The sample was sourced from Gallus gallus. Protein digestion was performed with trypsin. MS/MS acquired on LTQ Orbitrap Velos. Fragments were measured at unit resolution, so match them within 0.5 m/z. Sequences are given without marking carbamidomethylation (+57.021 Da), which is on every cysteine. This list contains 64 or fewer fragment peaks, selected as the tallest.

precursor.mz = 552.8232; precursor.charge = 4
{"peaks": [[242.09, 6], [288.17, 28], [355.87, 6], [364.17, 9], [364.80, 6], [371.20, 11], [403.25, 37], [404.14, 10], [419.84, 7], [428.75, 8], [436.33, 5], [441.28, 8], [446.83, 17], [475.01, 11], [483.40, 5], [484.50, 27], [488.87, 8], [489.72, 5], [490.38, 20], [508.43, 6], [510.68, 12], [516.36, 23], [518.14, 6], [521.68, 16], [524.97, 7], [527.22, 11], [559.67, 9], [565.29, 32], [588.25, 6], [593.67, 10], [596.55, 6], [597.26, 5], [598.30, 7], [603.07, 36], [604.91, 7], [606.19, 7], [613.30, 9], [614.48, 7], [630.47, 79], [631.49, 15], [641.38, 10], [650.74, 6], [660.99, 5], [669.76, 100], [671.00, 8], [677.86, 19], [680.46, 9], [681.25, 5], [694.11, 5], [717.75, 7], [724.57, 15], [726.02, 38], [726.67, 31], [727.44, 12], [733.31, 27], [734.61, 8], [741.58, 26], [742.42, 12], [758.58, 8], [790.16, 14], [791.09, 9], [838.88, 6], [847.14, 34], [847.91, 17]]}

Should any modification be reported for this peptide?
None.

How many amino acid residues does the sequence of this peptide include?
18 residues.

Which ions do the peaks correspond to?
669.76 is b11++, 630.47 is y5, 726.02 is b12++, 403.25 is y3, 603.07 is b15+++, 847.14 is b14++, 565.29 is b14+++, 288.17 is y2, 741.58 is y12++, 516.36 is y4, 631.49 is y5 isotope, 790.16 is b13++, 371.20 is b3, 641.38 is b16+++, 404.14 is y3 isotope, 364.17 is b6++, 758.58 is y6, 598.30 is b5, 436.33 is y7++

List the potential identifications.
IKENLEQLKIQIQNIDIR
P(correct): 0.99

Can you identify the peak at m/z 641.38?
The ion at m/z 641.38 is b16+++, corresponding to the first 16 residues (IKENLEQLKIQIQNID), charge 3+.

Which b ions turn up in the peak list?
b3, b5, b6, b11, b12, b13, b14, b15 and b16.

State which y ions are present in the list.
y2, y3, y4, y5, y6, y7 and y12.

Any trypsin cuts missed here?
The sequence shows 2: after K2 and K9.